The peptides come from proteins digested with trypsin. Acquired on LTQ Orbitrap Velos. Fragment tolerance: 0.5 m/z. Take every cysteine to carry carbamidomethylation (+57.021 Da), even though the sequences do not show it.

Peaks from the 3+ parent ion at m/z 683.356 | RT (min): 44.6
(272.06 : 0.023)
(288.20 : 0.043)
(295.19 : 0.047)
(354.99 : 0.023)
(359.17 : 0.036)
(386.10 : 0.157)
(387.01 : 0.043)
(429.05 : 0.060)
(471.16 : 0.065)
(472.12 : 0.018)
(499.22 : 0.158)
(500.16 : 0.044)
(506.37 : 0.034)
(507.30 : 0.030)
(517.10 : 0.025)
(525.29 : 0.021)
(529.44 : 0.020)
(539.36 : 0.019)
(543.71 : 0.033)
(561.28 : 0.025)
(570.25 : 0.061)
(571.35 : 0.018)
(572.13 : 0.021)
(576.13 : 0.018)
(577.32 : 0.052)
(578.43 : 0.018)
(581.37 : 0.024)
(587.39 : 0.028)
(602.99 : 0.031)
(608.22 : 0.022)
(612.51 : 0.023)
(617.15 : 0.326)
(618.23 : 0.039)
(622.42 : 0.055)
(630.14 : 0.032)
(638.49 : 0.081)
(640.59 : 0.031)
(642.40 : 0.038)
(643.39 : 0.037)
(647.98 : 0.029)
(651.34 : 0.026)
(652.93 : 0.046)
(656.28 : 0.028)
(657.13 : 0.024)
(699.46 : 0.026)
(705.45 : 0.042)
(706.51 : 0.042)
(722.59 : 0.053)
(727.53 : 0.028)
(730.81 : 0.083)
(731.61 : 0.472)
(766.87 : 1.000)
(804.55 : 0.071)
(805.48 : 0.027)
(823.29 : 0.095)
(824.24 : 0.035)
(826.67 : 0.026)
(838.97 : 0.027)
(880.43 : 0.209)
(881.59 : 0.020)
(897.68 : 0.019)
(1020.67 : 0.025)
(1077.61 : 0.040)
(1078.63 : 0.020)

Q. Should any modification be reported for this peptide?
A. None.

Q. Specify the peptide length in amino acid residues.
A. 18 residues in total.

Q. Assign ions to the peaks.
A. 727.53 = y6; 617.15 = y11²⁺; 730.81 = y13²⁺; 766.87 = y14²⁺; 823.29 = y15²⁺; 517.10 = b4; 272.06 = b2-H2O; 386.10 = b3-H2O; 570.25 = b5-H2O; 880.43 = y16²⁺ or y8-NH3; 571.35 = b5-H2O isotope

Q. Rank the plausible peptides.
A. ECNLAEVPTHAVVVRPEK
Confidence: 99%
Not ruled out: nothing close

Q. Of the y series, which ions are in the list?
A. y6, y11, y13, y14 and y15.

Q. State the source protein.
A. Ovotransferrin (P02789), residues 602 to 619; it is shared, with other genes numbering 2.